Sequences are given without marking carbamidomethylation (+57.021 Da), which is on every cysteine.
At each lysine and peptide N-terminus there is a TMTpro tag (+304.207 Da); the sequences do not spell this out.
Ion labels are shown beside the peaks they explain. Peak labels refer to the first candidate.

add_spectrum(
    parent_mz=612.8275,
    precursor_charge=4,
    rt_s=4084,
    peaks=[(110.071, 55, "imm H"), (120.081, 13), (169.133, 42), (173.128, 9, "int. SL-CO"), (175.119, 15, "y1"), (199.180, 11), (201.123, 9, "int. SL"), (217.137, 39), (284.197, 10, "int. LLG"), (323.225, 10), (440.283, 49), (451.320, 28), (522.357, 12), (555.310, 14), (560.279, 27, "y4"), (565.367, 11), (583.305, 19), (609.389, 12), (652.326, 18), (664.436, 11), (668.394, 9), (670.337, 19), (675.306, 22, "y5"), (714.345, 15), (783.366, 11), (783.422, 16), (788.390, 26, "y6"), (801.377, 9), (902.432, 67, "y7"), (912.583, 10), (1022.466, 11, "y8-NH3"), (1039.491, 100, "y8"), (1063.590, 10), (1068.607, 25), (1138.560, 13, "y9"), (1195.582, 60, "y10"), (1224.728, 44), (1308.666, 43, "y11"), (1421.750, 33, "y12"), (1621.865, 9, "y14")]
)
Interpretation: IMDYSLLLGVHNIDQQER
Confidence: very high
Mods: only the fixed ones | Chemical formula: C101[13C]7H175N27[15N]2O33S | Share of listed intensity explained: 53% | Bond coverage: 11 of 17 | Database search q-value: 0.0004 | Order not shown by the fragments: I1-Y4, S5-L6, Q15-E17

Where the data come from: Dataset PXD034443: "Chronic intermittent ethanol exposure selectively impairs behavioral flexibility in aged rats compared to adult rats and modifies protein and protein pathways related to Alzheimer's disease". Source species: Rattus norvegicus. The protease here was trypsin. The measurements were made on Q Exactive HF.